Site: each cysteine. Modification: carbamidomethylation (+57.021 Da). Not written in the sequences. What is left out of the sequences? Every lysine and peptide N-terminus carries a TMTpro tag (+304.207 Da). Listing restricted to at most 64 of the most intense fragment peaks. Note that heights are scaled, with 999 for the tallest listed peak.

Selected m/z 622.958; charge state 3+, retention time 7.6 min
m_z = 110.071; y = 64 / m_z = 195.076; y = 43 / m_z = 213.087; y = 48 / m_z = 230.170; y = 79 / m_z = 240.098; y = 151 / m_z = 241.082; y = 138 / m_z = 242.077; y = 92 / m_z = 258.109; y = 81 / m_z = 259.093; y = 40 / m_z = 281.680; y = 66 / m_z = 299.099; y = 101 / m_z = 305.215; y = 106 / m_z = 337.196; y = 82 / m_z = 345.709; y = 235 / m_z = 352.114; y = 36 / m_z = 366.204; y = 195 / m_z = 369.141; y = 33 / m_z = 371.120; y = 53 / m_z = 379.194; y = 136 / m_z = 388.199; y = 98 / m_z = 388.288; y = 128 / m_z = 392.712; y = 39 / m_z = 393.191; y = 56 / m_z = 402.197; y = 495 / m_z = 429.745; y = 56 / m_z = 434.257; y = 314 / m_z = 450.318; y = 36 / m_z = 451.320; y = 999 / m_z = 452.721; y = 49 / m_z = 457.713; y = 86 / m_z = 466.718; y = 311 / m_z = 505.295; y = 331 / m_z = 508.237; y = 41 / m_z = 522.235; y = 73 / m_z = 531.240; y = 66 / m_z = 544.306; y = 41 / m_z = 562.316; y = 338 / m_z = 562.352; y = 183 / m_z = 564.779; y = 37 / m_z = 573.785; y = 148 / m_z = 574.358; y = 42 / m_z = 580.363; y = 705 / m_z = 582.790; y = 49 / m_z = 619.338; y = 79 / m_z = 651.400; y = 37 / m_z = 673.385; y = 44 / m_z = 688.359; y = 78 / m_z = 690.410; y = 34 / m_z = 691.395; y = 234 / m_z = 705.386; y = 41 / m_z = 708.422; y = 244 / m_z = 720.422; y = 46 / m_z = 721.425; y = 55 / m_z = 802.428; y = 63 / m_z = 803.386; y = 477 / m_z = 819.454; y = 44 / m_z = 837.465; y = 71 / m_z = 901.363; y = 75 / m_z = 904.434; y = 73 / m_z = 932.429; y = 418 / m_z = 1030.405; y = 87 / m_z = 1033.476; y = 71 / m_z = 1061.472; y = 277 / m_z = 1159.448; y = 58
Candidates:
1) EAGGS[Phospho]DEEQEK (near certain)
Chemical formula: C61[13C]14H122N15[15N]4O33P; Calculated monoisotopic mass: 1865.8541 Da; Source protein: RNA polymerase II-associated factor 1 homolog (Paf1, Q8K2T8); Location: 390-400; Taxon: Mus musculus; Stretches of unproven order: S5-D6
Assignments:
m_z = 110.071; y = 64; annotation = ? / m_z = 195.076; y = 43; annotation = ? / m_z = 213.087; y = 48; annotation = ? / m_z = 230.170; y = 79; annotation = ? / m_z = 240.098; y = 151; annotation = int(EQ-H2O) / m_z = 241.082; y = 138; annotation = int(EE-H2O) / m_z = 242.077; y = 92; annotation = ? / m_z = 258.109; y = 81; annotation = int(EQ) / m_z = 259.093; y = 40; annotation = int(EE) / m_z = 281.680; y = 66; annotation = y2-H2O++ / m_z = 299.099; y = 101; annotation = ? / m_z = 305.215; y = 106; annotation = tag ion / m_z = 337.196; y = 82; annotation = ? / m_z = 345.709; y = 235; annotation = y3-H2O++ / m_z = 352.114; y = 36; annotation = ? / m_z = 366.204; y = 195; annotation = ? / m_z = 369.141; y = 33; annotation = ? / m_z = 371.120; y = 53; annotation = ? / m_z = 379.194; y = 136; annotation = ? / m_z = 388.199; y = 98; annotation = ? / m_z = 388.288; y = 128; annotation = ? / m_z = 392.712; y = 39; annotation = ? / m_z = 393.191; y = 56; annotation = ? / m_z = 402.197; y = 495; annotation = ? / m_z = 429.745; y = 56; annotation = ? / m_z = 434.257; y = 314; annotation = b1 / m_z = 450.318; y = 36; annotation = ? / m_z = 451.320; y = 999; annotation = y1 / m_z = 452.721; y = 49; annotation = ? / m_z = 457.713; y = 86; annotation = ? / m_z = 466.718; y = 311; annotation = ? / m_z = 505.295; y = 331; annotation = b2 / m_z = 508.237; y = 41; annotation = ? / m_z = 522.235; y = 73; annotation = ? / m_z = 531.240; y = 66; annotation = ? / m_z = 544.306; y = 41; annotation = b3-H2O / m_z = 562.316; y = 338; annotation = b3 / m_z = 562.352; y = 183; annotation = y2-H2O / m_z = 564.779; y = 37; annotation = ? / m_z = 573.785; y = 148; annotation = ? / m_z = 574.358; y = 42; annotation = ? / m_z = 580.363; y = 705; annotation = y2 / m_z = 582.790; y = 49; annotation = ? / m_z = 619.338; y = 79; annotation = b4 / m_z = 651.400; y = 37; annotation = ? / m_z = 673.385; y = 44; annotation = ? / m_z = 688.359; y = 78; annotation = b5-H3PO4 / m_z = 690.410; y = 34; annotation = y3-H2O / m_z = 691.395; y = 234; annotation = y3-NH3 / m_z = 705.386; y = 41; annotation = ? / m_z = 708.422; y = 244; annotation = y3 / m_z = 720.422; y = 46; annotation = ? / m_z = 721.425; y = 55; annotation = ? / m_z = 802.428; y = 63; annotation = ? / m_z = 803.386; y = 477; annotation = b6-H3PO4 / m_z = 819.454; y = 44; annotation = y4-H2O / m_z = 837.465; y = 71; annotation = y4 / m_z = 901.363; y = 75; annotation = b6 / m_z = 904.434; y = 73; annotation = ? / m_z = 932.429; y = 418; annotation = b7-H3PO4 / m_z = 1030.405; y = 87; annotation = b7 / m_z = 1033.476; y = 71; annotation = ? / m_z = 1061.472; y = 277; annotation = b8-H3PO4 / m_z = 1159.448; y = 58; annotation = b8

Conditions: Source species: Mus musculus. Conditions of this sample: strain: Collaborative Cross strains (mixed in multiplex); material: kidney; treatment: fasted 6 hours; extract: Fe-NTA phosphopeptide enrichment; multiplexed samples: male and female mice of 58 Collaborative Cross strains plus pooled reference. Proteolytic enzyme: trypsin. Fragmentation: HCD.